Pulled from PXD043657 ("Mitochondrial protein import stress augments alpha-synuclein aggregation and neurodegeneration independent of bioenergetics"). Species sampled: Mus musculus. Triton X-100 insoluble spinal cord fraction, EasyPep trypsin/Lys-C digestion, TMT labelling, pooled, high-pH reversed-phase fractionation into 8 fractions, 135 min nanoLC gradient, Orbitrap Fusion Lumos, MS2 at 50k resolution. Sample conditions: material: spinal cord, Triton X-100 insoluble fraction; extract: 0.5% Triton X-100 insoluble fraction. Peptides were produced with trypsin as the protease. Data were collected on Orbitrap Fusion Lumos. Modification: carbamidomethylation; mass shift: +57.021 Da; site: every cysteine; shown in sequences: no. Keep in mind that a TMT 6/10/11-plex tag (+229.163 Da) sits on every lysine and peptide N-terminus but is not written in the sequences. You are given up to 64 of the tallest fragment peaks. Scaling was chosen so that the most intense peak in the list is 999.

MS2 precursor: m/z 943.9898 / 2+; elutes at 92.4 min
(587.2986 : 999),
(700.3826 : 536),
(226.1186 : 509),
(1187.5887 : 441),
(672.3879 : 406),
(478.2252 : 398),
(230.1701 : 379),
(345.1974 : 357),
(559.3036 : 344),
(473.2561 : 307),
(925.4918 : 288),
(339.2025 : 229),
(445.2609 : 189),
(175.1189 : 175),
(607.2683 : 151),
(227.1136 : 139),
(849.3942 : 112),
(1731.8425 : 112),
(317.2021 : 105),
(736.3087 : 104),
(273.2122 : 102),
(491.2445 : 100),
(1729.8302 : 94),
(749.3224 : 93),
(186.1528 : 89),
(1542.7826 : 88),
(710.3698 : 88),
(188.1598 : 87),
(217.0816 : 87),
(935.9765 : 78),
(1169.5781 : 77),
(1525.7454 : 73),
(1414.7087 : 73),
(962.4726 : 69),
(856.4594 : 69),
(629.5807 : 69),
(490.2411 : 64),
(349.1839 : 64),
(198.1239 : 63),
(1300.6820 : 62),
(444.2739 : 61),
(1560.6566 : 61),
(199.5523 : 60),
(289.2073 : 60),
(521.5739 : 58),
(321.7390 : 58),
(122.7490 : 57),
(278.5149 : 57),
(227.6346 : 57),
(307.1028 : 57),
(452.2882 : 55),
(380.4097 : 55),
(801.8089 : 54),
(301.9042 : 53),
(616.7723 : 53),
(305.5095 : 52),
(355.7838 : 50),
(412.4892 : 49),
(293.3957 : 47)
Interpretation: DQNLPQILEESRSE 99%
Modified residues: only the fixed ones
Chemical formula: C76[13C]4H132N21[15N]O30
Explained intensity: 74%
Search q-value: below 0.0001
From protein: Contactin-associated protein 1 (Cntnap1, O54991)
Protein's organism: Mus musculus
Labelled peaks:
int. PQ-CO 198.12
y2-H2O 217.08
int. PQ 226.12
cleaved tag 230.17
a1 317.20
int. LPQ 339.20
b1 345.20
a2 445.26
int. LPQI 452.29
b2 473.26
y4 478.23
a3 559.30
b3 587.30
y5 607.27
a4 672.39
b4 700.38
int. PQILEE 710.37
y6 736.31
y7 849.39
b6 925.49
y8 962.47
y10-H2O 1169.58
y10 1187.59
y11 1300.68
y12 1414.71
y13-NH3 1525.75
y13 1542.78